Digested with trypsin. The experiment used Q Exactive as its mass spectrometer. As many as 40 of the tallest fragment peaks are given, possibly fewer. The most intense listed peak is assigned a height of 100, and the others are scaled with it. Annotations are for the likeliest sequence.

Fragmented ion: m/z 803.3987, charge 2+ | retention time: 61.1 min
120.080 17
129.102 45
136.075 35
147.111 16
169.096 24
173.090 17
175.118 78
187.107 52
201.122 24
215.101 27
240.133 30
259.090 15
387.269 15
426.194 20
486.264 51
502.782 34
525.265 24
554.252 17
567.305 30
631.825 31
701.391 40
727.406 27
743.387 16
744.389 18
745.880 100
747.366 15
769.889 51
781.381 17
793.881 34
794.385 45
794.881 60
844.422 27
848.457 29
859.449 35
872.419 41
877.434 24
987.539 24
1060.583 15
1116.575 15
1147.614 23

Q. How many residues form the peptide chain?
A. 13 residues in total.

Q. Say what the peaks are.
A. y1 = 175.118; y6 = 701.391; y7 = 848.457; y8 2+ = 502.782; y9 2+ = 567.305; y10 2+ = 631.825; y12 2+ = 745.880; b2 = 215.101; y4-NH3 = 486.264; y8-NH3 = 987.539; y9-NH3 = 1116.575; a2 = 187.107; parent-H2O 2+ = 794.385; parent-NH3 2+ = 794.881; int(LS) = 201.122; int(EE) = 259.090; Imm-F = 120.080

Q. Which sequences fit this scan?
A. DVEEERFPTQLSR [99%]

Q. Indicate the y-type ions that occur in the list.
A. y1, y6, y7, y8, y9, y10 and y12.

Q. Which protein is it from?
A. WD40 repeat-containing protein SMU1 (SMU1, A0A671UDJ6), residues 195 to 207.

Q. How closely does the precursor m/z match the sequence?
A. Expected m/z 803.3970; deviation +2.1 ppm.

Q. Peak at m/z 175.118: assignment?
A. mz=175.118; ion=y1; description=the last residue (R), charge 1+